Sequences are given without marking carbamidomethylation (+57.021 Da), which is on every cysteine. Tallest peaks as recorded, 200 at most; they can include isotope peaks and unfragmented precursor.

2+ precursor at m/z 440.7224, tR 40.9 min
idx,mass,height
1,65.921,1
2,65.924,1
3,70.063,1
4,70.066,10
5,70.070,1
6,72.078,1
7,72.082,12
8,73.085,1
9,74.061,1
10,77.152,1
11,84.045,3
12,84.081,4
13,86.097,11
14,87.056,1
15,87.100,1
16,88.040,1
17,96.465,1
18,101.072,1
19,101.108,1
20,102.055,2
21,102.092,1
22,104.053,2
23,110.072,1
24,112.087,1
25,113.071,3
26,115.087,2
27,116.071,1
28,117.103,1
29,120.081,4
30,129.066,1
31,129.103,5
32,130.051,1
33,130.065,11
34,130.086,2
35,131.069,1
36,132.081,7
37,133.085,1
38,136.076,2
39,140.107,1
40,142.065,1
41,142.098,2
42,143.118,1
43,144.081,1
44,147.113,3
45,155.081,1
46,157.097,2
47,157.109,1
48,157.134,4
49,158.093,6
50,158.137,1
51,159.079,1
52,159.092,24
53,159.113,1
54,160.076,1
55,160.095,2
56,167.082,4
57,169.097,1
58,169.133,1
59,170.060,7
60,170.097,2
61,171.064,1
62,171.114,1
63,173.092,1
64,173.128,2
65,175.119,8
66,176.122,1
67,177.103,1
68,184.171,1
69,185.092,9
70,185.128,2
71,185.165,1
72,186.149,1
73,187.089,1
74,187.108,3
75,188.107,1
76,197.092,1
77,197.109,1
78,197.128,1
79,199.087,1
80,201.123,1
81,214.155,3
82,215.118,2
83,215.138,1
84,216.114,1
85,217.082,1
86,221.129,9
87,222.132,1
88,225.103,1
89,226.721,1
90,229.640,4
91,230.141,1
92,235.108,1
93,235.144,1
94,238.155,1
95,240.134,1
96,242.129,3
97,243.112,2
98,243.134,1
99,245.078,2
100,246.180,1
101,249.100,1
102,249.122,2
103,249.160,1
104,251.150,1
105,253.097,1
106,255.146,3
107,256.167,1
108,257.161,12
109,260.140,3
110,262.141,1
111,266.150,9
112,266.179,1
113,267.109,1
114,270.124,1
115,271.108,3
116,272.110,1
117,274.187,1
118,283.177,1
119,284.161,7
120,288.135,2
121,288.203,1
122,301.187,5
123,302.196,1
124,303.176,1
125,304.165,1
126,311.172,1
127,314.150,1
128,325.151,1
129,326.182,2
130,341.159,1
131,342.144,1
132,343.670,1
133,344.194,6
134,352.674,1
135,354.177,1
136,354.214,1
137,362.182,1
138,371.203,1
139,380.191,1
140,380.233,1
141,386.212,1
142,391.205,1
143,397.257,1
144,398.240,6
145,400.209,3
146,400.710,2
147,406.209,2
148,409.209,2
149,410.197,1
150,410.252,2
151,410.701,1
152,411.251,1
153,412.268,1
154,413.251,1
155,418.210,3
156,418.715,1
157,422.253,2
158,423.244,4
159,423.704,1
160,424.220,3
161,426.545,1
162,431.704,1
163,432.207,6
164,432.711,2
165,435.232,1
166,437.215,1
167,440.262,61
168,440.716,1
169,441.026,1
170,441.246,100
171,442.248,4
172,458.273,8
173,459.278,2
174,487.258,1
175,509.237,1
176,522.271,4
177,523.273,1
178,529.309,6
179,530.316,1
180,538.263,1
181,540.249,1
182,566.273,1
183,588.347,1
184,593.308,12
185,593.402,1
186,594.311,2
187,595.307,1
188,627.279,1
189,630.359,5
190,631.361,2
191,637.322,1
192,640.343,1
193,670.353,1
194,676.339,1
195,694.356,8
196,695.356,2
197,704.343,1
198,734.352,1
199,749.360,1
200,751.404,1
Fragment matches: 175.12 y1 +R, 288.20 y2 +I, 522.27 y4 +SM(+15.99), 593.31 y5 +A, 694.36 y6 +T, 288.14 b2 +WT, 157.11 y1-H2O, 158.09 y1-NH3, 418.21 y3-NH3, 458.27 y4-CH4SO, 529.31 y5-CH4SO, 630.36 y6-CH4SO, 676.34 y6-H2O, 270.12 b2-H2O, 341.16 b3-H2O, 260.14 a2, 432.21 precursor-NH3++, 74.06 imm T, 86.10 imm L/I, 104.05 imm M, 112.09 imm R-NH3, 159.09 imm W, 87.10 imm L/I isotope, 160.10 imm W isotope, 176.12 y1 isotope, 432.71 precursor-NH3++ isotope, 459.28 y4-CH4SO isotope, 523.27 y4 isotope, 530.32 y5-CH4SO isotope, 594.31 y5 isotope, 631.36 y6-CH4SO isotope, 695.36 y6 isotope
Peptide matches:
* WTASM(+15.99)IR: 98%
PTMs: oxidation on M5
Calculated mass: 879.4273 Da
Explained intensity: 22%
Backbone bonds with an ion: 5 of 6
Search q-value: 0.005
Measured neutral mass: 879.430 Da

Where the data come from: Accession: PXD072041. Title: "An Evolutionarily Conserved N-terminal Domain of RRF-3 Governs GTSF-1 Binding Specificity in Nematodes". The study's record names Caenorhabditis briggsae and Pristionchus pacificus. The sample: material: whole animals (gravid adults); genotype: wild type; treatment: IgG control (rabbit IgG); time: adult; extract: immunoprecipitation. Proteins were subjected to digestion with trypsin. Fragmentation was carried out by HCD, with Q Exactive Plus as the instrument.